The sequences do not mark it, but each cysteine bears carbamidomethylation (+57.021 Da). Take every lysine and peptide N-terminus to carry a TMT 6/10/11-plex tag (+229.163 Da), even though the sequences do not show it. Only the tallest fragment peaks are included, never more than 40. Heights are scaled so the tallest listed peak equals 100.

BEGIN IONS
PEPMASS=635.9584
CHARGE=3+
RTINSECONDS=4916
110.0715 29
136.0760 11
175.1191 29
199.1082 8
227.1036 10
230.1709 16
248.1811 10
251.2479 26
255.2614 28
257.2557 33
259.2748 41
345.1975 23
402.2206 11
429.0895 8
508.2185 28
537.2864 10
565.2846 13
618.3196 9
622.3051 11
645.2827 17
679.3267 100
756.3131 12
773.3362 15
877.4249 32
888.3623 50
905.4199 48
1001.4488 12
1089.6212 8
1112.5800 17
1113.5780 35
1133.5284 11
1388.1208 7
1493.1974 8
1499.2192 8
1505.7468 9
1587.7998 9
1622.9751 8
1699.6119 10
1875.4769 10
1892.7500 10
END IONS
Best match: N[Deamidated]GYGGPEIDQHSMDR (0.99)
Chemical formula: C76[13C]4H121N22[15N]O29S | Explained intensity: 63% | Bond coverage: 11 of 14 | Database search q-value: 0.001 | Observed mass: 1904.853 Da | Order taken from the database: P6-E7, S12-D14
Annotated peaks:
ion	m/z
b5	679.3267
y7	888.3623
b7	905.4199
a7	877.4249
immonium H	110.0715
y1	175.1191
y4	508.2185
b1	345.1975
y5	645.2827
intact tag	230.1709
y6	773.3362
b3	565.2846
y6-NH3	756.3131
y8	1001.4488
b2	402.2206
immonium Y	136.0760
b4	622.3051
b9	1133.5284
internal-PE	227.1036
a3	537.2864
internal-PE-CO	199.1082

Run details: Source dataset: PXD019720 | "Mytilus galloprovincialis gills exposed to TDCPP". Sampled organism(s): Mytilus galloprovincialis. Recorded for this sample: run type: fraction series; material: gills; mixed conditions: control, solvent control (acetone) and TDCPP 10 µg/L at 7 and 28 days; extract: high pH reversed-phase peptide fraction; fraction: fraction 1. Proteolysis: trypsin. The mass spectrometer was LTQ Orbitrap Elite.